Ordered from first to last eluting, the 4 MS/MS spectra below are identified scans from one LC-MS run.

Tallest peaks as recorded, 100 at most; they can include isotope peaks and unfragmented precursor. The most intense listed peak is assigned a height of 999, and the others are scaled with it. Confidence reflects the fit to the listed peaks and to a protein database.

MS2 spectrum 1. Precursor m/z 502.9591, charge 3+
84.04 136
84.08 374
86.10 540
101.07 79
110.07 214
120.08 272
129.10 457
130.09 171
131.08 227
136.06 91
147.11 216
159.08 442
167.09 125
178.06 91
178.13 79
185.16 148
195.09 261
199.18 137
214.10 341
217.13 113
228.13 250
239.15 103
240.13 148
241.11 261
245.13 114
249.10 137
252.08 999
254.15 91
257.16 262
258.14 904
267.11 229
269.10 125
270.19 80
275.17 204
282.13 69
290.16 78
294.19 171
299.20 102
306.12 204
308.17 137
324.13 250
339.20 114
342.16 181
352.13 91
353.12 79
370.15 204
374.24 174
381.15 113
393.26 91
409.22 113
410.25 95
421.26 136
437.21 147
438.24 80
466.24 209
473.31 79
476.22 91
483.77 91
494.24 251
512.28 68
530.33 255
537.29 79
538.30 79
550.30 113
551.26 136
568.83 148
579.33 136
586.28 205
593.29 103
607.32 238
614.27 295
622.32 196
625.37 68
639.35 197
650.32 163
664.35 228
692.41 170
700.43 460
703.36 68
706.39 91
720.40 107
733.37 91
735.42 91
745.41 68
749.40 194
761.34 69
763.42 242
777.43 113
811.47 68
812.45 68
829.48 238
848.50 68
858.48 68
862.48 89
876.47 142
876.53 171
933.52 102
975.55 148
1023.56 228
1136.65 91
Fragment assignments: 84.04 imm(E-H2O); 84.08 imm(K-NH3); 86.10 imm(L/I); 101.07 imm(Q); 110.07 imm(H); 129.10 y1-H2O; 130.09 y1-NH3; 131.08 a2; 147.11 y1; 159.08 b2; 228.13 int GIG; 240.13 b3-H2O; 257.16 y5-NH3++; 258.14 b3; 275.17 y2; 306.12 int GHE-H2O; 308.17 int LGH; 324.13 int GHE; 374.24 y3; 381.15 int GHEG; 421.26 int ILGH; 437.21 int LGHE; 473.31 y4; 483.77 y9++; 512.28 y10++; 530.33 y5; 568.83 y11++; 625.37 y12++; 700.43 y7; 811.47 y8-H2O; 812.45 y8-NH3; 829.48 y8; 1023.56 y10; 1136.65 y11
First choice: TGVILGHEGIGVVQK
Match confidence: secure, 99%
Other candidates: none
Chemical formula: C67H115N19O20
Calculated monoisotopic mass: 1505.8566 Da
Matched intensity: 43%
Cleavages seen: 12 of 14
Order taken from the database: T1-G2, G9-I10

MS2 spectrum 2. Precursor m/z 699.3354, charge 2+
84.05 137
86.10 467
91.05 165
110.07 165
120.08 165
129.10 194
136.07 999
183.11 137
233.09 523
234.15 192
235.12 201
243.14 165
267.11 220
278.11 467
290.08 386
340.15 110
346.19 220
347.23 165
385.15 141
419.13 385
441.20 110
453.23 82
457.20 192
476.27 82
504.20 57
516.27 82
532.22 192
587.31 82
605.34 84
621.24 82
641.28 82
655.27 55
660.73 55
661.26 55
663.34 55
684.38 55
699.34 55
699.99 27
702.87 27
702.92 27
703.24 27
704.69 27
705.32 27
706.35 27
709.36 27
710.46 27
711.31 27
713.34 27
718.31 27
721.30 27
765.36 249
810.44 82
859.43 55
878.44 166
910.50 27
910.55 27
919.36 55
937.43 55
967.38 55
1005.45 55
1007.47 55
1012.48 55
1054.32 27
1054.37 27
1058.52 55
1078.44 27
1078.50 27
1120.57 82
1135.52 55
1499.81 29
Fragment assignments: 84.05 imm(E-H2O); 86.10 imm(L/I); 129.10 y1-H2O; 136.07 a1; 234.15 y2; 278.11 b2; 347.23 y3; 419.13 int C[Carbamidomethyl]EE; 476.27 y4; 587.31 y5-H2O; 699.34 precursor++; 765.36 y6; 878.44 y7; 1007.47 y8; 1120.57 y9
First choice: YNLELC[Carbamidomethyl]EEISK
Match confidence: secure, 99%
Other candidates: none
Chemical formula: C60H96N14O22S
Calculated monoisotopic mass: 1396.6544 Da
Matched intensity: 43%
Cleavages seen: 7 of 10
Order taken from the database: Y1-N2, C6-E7, S10-K11

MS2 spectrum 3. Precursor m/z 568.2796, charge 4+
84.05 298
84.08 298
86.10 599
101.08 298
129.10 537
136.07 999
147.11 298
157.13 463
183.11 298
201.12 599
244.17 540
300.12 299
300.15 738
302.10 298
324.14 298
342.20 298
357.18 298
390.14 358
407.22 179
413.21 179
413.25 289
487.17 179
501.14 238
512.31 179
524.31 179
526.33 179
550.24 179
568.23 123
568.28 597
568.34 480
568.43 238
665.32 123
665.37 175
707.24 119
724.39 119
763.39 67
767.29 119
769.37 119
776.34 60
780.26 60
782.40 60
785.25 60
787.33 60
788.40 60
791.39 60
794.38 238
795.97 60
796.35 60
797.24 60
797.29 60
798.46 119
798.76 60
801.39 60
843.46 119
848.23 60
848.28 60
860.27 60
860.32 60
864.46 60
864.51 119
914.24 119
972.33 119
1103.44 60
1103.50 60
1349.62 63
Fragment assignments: 84.05 imm(E-H2O); 84.08 imm(K-NH3); 86.10 imm(L/I); 129.10 y1-H2O; 136.07 imm(Y); 147.11 y1; 157.13 a2; 244.17 y2; 300.15 b3; 342.20 int LDI; 357.18 int NEI; 390.14 int TC[Carbamidomethyl]Q; 407.22 y3; 413.25 b4; 526.33 b5; 568.28 precursor++++; 763.39 y6; 864.46 y7
First choice: ALDIIVTC[Carbamidomethyl]QGGDYTNEIYPK
Match confidence: probable, 90%
Other candidates: none
Chemical formula: C100H156N24O34S
Calculated monoisotopic mass: 2269.0936 Da
Matched intensity: 51%
Cleavages seen: 8 of 19
Order taken from the database: A1-D3, V6-Y13, N15-I17

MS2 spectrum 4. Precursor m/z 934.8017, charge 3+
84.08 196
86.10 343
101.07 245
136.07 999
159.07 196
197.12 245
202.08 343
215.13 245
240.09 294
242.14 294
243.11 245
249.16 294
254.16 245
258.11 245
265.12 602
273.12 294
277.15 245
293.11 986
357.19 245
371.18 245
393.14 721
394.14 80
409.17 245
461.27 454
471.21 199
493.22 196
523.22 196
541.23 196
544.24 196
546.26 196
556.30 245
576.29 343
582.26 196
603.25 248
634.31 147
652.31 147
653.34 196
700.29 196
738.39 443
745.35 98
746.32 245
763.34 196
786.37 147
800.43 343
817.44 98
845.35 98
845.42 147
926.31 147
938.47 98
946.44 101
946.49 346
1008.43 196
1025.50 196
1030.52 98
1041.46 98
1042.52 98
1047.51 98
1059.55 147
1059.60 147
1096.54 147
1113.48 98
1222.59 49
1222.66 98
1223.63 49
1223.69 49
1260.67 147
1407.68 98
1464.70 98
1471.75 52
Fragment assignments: 84.08 imm(K-NH3); 86.10 imm(L/I); 101.07 imm(Q); 136.07 imm(Y); 265.12 a2; 273.12 int TGN; 293.11 b2; 371.18 int ELQ; 393.14 int NDY; 394.14 int NDY M+1; 461.27 y4; 471.21 int LQND; 576.29 y5; 746.32 b6-NH3; 763.34 b6; 800.43 y7-NH3; 817.44 y7; 946.49 y8; 1008.43 b8-NH3; 1025.50 b8; 1042.52 y9-NH3; 1059.55 y9; 1222.66 y10; 1407.68 y12; 1464.70 y13
First choice: YELQNDYVVLTGNAYLEQLDSNIK
Match confidence: probable, 90%
Other candidates: none
Chemical formula: C125H192N30O43
Calculated monoisotopic mass: 2801.3760 Da
Matched intensity: 49%
Cleavages seen: 11 of 23
Order taken from the database: Y1-E2, L3-D6, Y7-V8, V9-T11, N13-A14, Q18-L19, S21-K24

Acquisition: Phosphoproteomic-style LC-MS/MS runs of what is probably Klebsiella pneumoniae, with peptides enriched by hydroxy acid-modified metal oxide chromatography (HAMMOC). Runs include enriched samples, a precipitate fraction and a magA-labelled sample set, each in duplicate. Digestion: trypsin.